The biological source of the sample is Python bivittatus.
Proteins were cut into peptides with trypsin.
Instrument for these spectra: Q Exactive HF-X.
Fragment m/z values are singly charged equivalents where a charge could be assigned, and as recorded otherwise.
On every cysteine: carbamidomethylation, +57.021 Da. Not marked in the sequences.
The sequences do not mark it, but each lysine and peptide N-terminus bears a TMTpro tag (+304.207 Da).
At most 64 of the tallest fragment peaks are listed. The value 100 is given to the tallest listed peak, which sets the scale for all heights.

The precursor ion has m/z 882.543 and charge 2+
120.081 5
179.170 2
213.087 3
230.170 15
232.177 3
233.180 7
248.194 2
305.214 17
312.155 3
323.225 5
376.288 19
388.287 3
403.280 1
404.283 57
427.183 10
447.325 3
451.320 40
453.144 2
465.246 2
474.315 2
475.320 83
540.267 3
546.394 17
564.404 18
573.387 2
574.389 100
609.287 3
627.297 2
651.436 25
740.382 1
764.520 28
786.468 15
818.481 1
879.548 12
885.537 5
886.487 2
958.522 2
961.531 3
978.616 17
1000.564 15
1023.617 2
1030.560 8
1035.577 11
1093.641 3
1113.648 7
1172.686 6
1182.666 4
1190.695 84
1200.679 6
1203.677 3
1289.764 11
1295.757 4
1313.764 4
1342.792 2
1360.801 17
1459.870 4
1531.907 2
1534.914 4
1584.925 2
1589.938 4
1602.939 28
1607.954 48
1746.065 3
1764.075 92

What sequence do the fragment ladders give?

Precursor: m/z 882.543; charge: 2+; neutral mass: 1763.071 Da.

Take water plus a proton (19.018) as the start and read the y series from the C-terminus:
y1 451.320: +432.302 = K(+304.21)
y2 564.404: +113.084 = L/I
y3 651.436: +87.032 = S
y4 764.520: +113.084 = L/I
y5 879.548: +115.028 = D
y6 978.616: +99.068 = V
y7 1093.641: +115.025 = D
y8 1190.695: +97.054 = P
y9 1289.764: +99.069 = V
y10 1360.801: +71.037 = A
Final y -> MH+: 403.28 = V with the terminal +304.21

b ladder, read from the N-terminal end, beginning with a proton (1.007):
b1 404.283: +403.276 = V with the terminal +304.21
b2 475.320: +71.037 = A
b3 574.389: +99.069 = V
b5 786.468: +212.079 = tentatively D + P, order unknown
b6 885.537: +99.069 = V
b7 1000.564: +115.027 = D
b8 1113.648: +113.084 = L/I
b9 1200.679: +87.031 = S
b10 1313.764: +113.085 = L/I
From the end of the b ladder to the whole peptide (MH+, less water): 432.30 = K(+304.21)

The matching sequence is VAVPDVDLSLK, which has a calculated mass of 1763.069 Da. The steps do not tell L from I, so the letters chosen there are not shown by the ladders.

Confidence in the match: confident, 99%
Peak labels: internal PD at 213.087, cleaved tag at 305.214, internal VPD at 312.155, a1 at 376.288, b1 at 404.283, internal PDVD at 427.183, a2 at 447.325, y1 at 451.320, b2 at 475.320, internal PDVDL at 540.267, a3 at 546.394, y2 at 564.404, b3 at 574.389, internal PDVDLS at 627.297, y3 at 651.436, y4 at 764.520, b5 at 786.468, y5 at 879.548, b6 at 885.537, y6 at 978.616, b7 at 1000.564, y7 at 1093.641, b8 at 1113.648, y8-18 at 1172.686, b9-18 at 1182.666, y8 at 1190.695, b9 at 1200.679, y9 at 1289.764, b10-18 at 1295.757, b10 at 1313.764, y10-18 at 1342.792, y10 at 1360.801, precursor at 1764.075